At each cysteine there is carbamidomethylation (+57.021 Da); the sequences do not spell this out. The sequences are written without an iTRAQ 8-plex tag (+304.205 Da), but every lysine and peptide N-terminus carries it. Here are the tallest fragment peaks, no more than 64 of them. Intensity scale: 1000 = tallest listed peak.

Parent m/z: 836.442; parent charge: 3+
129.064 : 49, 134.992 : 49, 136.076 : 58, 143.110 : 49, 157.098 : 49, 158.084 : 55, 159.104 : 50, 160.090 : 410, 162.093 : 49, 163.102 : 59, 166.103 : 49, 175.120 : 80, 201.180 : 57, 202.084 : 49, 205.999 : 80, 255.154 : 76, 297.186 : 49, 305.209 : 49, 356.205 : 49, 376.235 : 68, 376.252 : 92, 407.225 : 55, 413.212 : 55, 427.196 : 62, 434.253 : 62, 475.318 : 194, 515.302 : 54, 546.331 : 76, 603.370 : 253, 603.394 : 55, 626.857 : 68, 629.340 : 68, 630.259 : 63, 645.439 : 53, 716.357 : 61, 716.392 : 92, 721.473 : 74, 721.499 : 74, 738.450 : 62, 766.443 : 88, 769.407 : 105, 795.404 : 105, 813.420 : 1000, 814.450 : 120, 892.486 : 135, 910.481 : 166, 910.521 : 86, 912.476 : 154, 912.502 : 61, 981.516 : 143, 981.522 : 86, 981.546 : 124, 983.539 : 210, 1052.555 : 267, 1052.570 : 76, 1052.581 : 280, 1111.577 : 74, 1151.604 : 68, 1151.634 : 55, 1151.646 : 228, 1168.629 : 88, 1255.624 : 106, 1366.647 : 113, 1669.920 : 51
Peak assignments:
| m/z | ion |
|---|---|
| 175.120 | y1 +R |
| 515.302 | y5 |
| 629.340 | y7 +GG |
| 716.357 | y8 +S |
| 813.420 | y9 +P |
| 912.502 | y10 +V |
| 983.539 | y11 +A |
| 1111.577 | y13 +GA |
| 1168.629 | y14 +G |
| 1255.624 | y15 +S |
| 376.252 | b1 +A |
| 475.318 | b2 +V |
| 603.370 | b3 +Q |
| 766.443 | b4 +Y |
| 910.481 | b6 +SG |
| 981.522 | b7 +A |
| 1052.570 | b8 +A |
| 1151.634 | b9 +V |
| 795.404 | y9-18 |
| 892.486 | b6-18 |
| 738.450 | a4 |
| 129.064 | int. GA |
| 202.084 | int. SGG |
| 136.076 | imm. Y |
Sequences that fit:
* AVQYSGAAVTSGGAAVPSGGAATPR [99%]
Modifications: only the fixed ones; Formula: C100[13C]7H175N32[15N]O36; Share of listed intensity explained: 46%; Cleavages seen: 18 of 24; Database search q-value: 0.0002; Order not shown by the fragments: S5-G6, G13-A14, A21-P24

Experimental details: Sample species: Mus musculus. Recorded for this sample: material: cultured fibroblast cells; time: 24 h treatment; medium: DMEM with 10% fetal bovine serum; mixed in run: normal NIH-3T3 and Ras-transformed NIH-3T3 cells treated with vehicle (DMSO), geldanamycin, PU-H71 or pochoxime A. Protein cleavage by trypsin. The data come from TripleTOF 5600.